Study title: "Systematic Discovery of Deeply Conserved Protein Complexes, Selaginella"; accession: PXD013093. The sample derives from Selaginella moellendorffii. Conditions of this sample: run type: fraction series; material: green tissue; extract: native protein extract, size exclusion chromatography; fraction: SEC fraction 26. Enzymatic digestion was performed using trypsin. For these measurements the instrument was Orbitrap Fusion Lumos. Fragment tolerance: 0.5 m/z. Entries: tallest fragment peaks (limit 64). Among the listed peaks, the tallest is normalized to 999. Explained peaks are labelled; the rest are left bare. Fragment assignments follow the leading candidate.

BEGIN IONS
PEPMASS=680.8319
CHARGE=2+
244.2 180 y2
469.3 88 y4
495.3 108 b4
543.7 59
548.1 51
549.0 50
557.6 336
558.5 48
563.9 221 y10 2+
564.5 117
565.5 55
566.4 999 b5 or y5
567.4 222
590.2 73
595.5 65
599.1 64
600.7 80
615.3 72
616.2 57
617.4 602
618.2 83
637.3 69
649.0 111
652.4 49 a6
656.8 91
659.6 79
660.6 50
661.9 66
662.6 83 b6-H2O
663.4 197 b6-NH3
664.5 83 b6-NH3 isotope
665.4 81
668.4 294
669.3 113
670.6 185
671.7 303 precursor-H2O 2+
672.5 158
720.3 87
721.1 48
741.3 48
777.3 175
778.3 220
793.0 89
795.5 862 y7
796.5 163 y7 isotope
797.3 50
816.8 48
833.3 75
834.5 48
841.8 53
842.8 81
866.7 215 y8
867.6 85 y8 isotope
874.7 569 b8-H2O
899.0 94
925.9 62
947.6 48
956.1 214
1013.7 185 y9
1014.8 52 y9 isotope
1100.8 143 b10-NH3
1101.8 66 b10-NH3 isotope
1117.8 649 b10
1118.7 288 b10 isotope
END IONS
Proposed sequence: SFLM(+15.99)ANDPPQPK (confidence 99%)
Elemental formula: C60H93N15O19S
Theoretical neutral mass: 1359.6493 Da
Error: -0.0 ppm
Matched intensity: 54%
Cleavages seen: 6 of 11
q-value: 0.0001
Protein: BAHD family acyltransferase, clade IV (BAHDd3, D8T6W7)
Measured neutral mass: 1359.649 Da
Stretches of unproven order: S1-F2, N6-P8, P9-Q10, P11-K12